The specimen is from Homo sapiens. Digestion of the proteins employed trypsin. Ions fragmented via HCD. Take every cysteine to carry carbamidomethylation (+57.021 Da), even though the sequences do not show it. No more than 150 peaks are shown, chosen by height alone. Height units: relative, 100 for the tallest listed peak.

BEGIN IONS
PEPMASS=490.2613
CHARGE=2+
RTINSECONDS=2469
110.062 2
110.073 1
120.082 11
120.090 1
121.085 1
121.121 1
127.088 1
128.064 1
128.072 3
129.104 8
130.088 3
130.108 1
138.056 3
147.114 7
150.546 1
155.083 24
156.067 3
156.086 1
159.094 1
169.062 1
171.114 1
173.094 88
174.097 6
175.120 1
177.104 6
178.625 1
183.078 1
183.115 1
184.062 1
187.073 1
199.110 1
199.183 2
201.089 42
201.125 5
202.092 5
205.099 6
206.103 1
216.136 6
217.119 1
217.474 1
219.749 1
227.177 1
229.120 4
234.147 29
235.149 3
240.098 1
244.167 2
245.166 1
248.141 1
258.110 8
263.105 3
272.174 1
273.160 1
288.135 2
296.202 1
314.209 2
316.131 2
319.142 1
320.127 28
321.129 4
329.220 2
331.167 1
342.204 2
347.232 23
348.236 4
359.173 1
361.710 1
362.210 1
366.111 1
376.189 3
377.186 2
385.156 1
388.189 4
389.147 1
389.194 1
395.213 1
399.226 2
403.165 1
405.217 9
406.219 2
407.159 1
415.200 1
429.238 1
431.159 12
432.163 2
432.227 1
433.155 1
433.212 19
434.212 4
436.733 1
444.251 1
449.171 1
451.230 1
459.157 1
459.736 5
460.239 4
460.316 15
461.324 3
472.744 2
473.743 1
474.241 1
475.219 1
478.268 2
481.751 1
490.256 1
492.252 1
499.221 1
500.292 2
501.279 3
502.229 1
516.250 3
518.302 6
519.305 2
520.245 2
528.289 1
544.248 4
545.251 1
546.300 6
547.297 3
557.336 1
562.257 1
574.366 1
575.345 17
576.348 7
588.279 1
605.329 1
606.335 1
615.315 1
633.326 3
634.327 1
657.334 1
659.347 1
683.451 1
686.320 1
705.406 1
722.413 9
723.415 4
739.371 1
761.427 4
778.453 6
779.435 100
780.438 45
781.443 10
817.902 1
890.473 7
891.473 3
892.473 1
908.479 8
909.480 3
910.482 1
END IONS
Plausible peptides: {"AEGFN[Deamidated]LLSK": "99%"}
Mods: deamidation on N5
Formula: C44H70N10O15
Calculated mass: 978.5022 Da
Matched intensity: 78%
Neutral mass: 978.508 Da
Stretches of unproven order: none
Marked peaks:
147.114  y1
234.147  y2
347.232  y3
460.316  y4
575.345  y5
722.413  y6
361.710  y6++
779.435  y7
908.479  y8
201.089  b2
258.110  b3
129.104  y1-H2O
130.088  y1-NH3
216.136  y2-H2O
217.119  y2-NH3
329.220  y3-H2O
557.336  y5-H2O
761.427  y7-H2O
890.473  y8-H2O
183.078  b2-H2O
240.098  b3-H2O
173.094  a2
481.751  prec-NH3++
169.062  internal EG-H2O
177.104  internal GF-CO
183.115  internal LS-H2O
187.073  internal EG
199.183  internal LL-CO
201.125  internal LS
205.099  internal GF
227.177  internal LL
229.120  internal N[Deamidated]L
263.105  internal FN[Deamidated]
296.202  internal LLS-H2O
314.209  internal LLS
320.127  internal GFN[Deamidated]
342.204  internal N[Deamidated]LL
376.189  internal FN[Deamidated]L
429.238  internal N[Deamidated]LLS
433.212  internal GFN[Deamidated]L
449.171  internal EGFN[Deamidated]
120.082  immonium F
121.085  immonium F M+1
130.108  y1-H2O M+1
174.097  a2 M+1
202.092  b2 M+1
206.103  internal GF M+1
235.149  y2 M+1
321.129  internal GFN[Deamidated] M+1
348.236  y3 M+1
362.210  y6++ M+1
434.212  internal GFN[Deamidated]L M+1
461.324  y4 M+1
576.348  y5 M+1
723.415  y6 M+1
780.438  y7 M+1
781.443  y7 M+2
891.473  y8-H2O M+1
892.473  y8-H2O M+2
909.480  y8 M+1
910.482  y8 M+2